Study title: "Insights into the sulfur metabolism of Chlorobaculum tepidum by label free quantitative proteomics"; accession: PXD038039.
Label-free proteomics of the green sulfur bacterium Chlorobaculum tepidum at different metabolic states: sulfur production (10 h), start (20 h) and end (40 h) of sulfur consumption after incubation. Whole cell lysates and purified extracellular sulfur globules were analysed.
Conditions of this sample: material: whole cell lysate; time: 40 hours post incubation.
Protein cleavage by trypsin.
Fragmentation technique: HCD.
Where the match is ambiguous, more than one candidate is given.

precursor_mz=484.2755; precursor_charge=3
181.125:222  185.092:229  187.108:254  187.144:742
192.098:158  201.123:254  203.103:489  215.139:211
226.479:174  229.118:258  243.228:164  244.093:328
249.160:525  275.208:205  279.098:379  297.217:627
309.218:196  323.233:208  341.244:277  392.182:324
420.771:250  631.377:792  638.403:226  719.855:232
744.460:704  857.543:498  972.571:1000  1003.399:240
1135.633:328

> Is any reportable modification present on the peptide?
No.

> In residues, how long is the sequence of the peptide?
The peptide has 12 residues.

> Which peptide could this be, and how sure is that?
TTIYDLLDQLKK
Estimated probability: 99%

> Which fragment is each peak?
ion	m/z
y2	275.208
y5	631.377
y6	744.460
y7	857.543
y8	972.571
y9	1135.633
b2	203.103
b2-H2O	185.092
int. TI-CO	187.144
int. DL-CO	201.123
int. TI	215.139
int. DL	229.118
int. DQ	244.093
int. YD	279.098
int. IYD	392.182

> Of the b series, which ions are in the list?
b2.

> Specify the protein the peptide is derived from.
ABC transporter, ATP-binding protein (CT2105, Q8KAQ1), residues 175 to 186.